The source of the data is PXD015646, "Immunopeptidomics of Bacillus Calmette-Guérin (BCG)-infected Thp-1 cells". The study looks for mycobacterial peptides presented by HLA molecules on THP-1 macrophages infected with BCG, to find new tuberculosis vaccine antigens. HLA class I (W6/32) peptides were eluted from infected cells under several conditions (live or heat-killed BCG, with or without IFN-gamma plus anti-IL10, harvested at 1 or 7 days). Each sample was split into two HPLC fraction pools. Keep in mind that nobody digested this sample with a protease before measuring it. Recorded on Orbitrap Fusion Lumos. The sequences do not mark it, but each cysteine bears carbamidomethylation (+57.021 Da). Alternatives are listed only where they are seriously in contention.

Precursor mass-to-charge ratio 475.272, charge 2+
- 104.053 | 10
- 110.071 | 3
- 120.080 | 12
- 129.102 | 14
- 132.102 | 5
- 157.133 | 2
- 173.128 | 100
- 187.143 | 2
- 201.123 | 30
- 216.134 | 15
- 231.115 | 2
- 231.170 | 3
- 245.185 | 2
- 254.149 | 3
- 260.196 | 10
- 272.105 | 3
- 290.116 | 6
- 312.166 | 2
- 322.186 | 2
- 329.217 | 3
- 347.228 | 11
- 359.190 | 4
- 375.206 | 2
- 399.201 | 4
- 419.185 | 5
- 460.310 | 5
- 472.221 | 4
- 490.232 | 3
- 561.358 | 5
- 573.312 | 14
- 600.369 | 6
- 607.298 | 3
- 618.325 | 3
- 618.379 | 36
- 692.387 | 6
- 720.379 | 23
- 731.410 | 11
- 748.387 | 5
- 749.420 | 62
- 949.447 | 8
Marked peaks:
173.128: a2
749.420: y7
618.379: y6
201.123: b2
216.134: SK internal
731.410: y7-H2O
347.228: y3
260.196: y2
104.053: imm M
600.369: y6-H2O
290.116: MGT internal
561.358: y5
132.102: y1
460.310: y4
359.190: GTLS internal
472.221: b5-H2O
329.217: y3-H2O
490.232: b5
272.105: MGT-H2O internal
Best match: SLMGTLSKL [0.99]
Mods: none
Chemical formula: C41H76N10O13S
Theoretical neutral mass: 948.5314 Da
Share of listed intensity explained: 73%
Protein match: Coiled-coil domain-containing protein 88B (CCDC88B, A6NC98)
Measured neutral mass: 948.529 Da
Stretches of unproven order: S1-L2